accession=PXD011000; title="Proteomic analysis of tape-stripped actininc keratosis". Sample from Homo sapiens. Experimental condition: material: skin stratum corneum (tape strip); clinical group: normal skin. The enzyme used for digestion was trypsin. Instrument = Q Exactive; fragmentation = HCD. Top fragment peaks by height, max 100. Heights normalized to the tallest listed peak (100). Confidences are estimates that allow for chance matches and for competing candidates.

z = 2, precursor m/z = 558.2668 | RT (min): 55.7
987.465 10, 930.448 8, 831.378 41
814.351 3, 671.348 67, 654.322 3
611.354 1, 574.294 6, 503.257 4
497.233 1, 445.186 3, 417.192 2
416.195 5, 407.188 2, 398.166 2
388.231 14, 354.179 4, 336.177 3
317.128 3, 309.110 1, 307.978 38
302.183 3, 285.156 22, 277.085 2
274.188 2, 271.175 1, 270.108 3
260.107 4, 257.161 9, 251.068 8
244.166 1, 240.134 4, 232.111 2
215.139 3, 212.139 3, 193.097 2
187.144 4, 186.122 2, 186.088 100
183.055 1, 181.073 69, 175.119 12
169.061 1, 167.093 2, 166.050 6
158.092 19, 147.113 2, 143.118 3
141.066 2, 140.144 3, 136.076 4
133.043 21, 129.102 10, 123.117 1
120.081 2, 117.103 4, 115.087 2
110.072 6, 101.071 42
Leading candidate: (cam)-AGVC(cam)PADNVR - 0.85
Modifications: carbamidomethylation on the N-terminus and carbamidomethylation on C4
Calculated mass: 1114.5189 Da
Error: +0.1 ppm
Share of listed intensity explained: 67%
Bonds covered: 9 of 9
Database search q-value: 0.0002
Order not fixed by the main ion series: none
Identified fragments: {"y1": 175.12, "y2": 274.19, "y3": 388.23, "y4": 503.26, "y5": 574.29, "y6": 671.35, "y6++": 336.18, "y7": 831.38, "y7++": 416.20, "y8": 930.45, "y9": 987.47, "b2": 186.09, "b3": 285.16, "b4": 445.19, "y6-NH3": 654.32, "y7-NH3": 814.35, "y7-H2O++": 407.19, "a1": 101.07, "a2": 158.09, "a3": 257.16, "a4": 417.19, "int VC(cam)-CO": 232.11, "int VC(cam)": 260.11, "int GVC(cam)": 317.13, "int PADN": 398.17, "int PADNV": 497.23, "C(cam) immonium": 133.04}